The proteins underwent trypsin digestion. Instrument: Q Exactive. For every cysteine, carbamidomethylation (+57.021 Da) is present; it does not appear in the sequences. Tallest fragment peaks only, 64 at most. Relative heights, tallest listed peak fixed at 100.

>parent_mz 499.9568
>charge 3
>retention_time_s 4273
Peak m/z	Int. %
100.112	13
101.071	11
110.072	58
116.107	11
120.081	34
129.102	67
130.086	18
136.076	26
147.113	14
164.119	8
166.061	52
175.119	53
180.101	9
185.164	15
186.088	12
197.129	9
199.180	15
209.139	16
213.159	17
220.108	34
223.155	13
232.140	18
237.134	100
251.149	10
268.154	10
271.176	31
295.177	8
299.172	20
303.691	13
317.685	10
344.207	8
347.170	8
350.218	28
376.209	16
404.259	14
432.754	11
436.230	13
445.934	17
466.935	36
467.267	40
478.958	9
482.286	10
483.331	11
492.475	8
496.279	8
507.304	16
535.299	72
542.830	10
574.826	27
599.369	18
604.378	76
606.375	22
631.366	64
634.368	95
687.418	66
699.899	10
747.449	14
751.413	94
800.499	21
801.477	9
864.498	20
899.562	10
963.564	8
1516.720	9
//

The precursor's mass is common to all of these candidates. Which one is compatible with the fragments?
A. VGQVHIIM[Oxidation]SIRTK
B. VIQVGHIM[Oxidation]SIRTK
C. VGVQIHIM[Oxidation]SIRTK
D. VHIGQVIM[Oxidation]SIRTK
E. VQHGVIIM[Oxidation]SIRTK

Candidate D. Matched fragment ions of the b and y series: 11 for A, 12 for B, 11 for C, 19 for D and 11 for E.

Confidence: confident
Fragment assignments: 147.113: y1, 404.259: y3, 604.378: y5, 751.413: y6, 376.209: y6^2+, 864.498: y7, 432.754: y7^2+, 963.564: y8, 482.286: y8^2+, 574.826: y10^2+, 631.366: y11^2+, 699.899: y12^2+, 466.935: y12^3+, 237.134: b2, 350.218: b3, 535.299: b5, 268.154: b5^2+, 634.368: b6, 317.685: b6^2+, 747.449: b7, 129.102: y1-H2O, 130.086: y1-NH3, 687.418: y6-CH4SO, 800.499: y7-CH4SO, 899.562: y8-CH4SO, 542.830: y10-CH4SO^2+, 599.369: y11-CH4SO^2+, 209.139: a2, 507.304: a5, 606.375: a6, 185.164: internal VI-CO, 186.088: internal GQ, 213.159: internal VI, 223.155: internal HI-CO, 251.149: internal HI, 299.172: internal IGQ, 436.230: internal HIGQ, 101.071: immonium Q, 110.072: immonium H, 467.267: y12^3+ M+1